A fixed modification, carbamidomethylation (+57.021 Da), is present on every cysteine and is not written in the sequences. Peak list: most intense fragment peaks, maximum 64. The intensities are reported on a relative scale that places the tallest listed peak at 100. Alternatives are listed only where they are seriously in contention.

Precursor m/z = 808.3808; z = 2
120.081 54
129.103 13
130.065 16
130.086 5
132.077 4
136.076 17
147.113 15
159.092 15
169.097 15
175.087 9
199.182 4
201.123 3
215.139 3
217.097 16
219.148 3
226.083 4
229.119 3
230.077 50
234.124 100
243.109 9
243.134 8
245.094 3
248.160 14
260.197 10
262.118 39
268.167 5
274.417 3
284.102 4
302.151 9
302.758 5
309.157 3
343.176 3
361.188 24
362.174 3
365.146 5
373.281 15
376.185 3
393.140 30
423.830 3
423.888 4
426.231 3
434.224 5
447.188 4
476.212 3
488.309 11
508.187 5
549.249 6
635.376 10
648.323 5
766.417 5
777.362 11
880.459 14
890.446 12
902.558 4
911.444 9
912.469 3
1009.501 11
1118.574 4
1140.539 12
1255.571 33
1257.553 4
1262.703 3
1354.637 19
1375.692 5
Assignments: 147.113 (y1 +K); 260.197 (y2 +L); 373.281 (y3 +L); 488.309 (y4 +D); 635.376 (y5 +F); 766.417 (y6 +M); 880.459 (y7 +N); 1009.501 (y8 +E); 1140.539 (y9 +M); 1255.571 (y10 +D); 1354.637 (y11 +V); 262.118 (b2 +NF); 361.188 (b3 +V); 476.212 (b4 +D); 129.103 (y1-H2O); 130.086 (y1-NH3); 245.094 (b2-NH3); 343.176 (b3-H2O); 234.124 (a2); 201.123 (int(DL-CO)); 229.119 (int(DL)); 362.174 (int(FVD)); 376.185 (int(FDL)); 508.187 (int(NMFD)); 120.081 (F immonium)
Candidate: NFVDMENMFDLLK - confident
Formula: C72H110N16O22S2
Calculated monoisotopic mass: 1614.7422 Da
Error: +3.0 ppm
Intensity explained: 55%
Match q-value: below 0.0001
From protein: ATP-binding cassette sub-family B member 6 (Hmt-1, Q9VF20)
Protein's organism: Drosophila melanogaster
Measured neutral mass: 1614.747 Da
Residues whose order the peaks leave open: N1-F2

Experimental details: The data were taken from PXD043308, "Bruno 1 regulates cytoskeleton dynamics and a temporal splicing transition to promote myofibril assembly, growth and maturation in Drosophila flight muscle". The sample was sourced from Drosophila melanogaster. Experimental condition: material: flight muscle. Peptides were produced with trypsin as the protease. Setup: Q Exactive HF, HCD.